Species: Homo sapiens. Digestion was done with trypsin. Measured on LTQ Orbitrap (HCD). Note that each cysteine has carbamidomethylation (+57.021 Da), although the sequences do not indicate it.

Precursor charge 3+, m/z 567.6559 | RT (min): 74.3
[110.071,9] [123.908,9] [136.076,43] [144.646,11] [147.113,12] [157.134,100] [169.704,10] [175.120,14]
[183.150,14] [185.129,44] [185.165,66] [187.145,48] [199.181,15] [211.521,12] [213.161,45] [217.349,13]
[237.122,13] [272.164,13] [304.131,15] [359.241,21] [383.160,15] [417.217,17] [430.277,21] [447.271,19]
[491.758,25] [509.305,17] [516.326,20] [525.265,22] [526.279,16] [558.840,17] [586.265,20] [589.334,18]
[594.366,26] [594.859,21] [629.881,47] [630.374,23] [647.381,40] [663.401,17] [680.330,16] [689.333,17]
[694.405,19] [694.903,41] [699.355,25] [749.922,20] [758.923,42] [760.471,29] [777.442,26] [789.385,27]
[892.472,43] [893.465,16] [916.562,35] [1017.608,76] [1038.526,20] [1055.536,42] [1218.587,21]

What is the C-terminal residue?
Lysine, i.e. K.

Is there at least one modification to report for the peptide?
No reportable modification.

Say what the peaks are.
147.11: y1, 157.13: a2, 185.13: b2, 185.17: int(VL-CO), 213.16: int(VL), 272.16: y5-NH3++, 430.28: y8++, 447.27: y4, 509.31: y10++, 558.84: y11++, 594.37: y12++, 629.88: y13++, 647.38: y6, 694.41: y14++, 749.92: y15-H2O++, 758.92: y15++, 760.47: y7, 916.56: y9, 1017.61: y10

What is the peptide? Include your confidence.
1. ALEEAAVTGVLSLSGRK - 0.99

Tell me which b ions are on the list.
b2.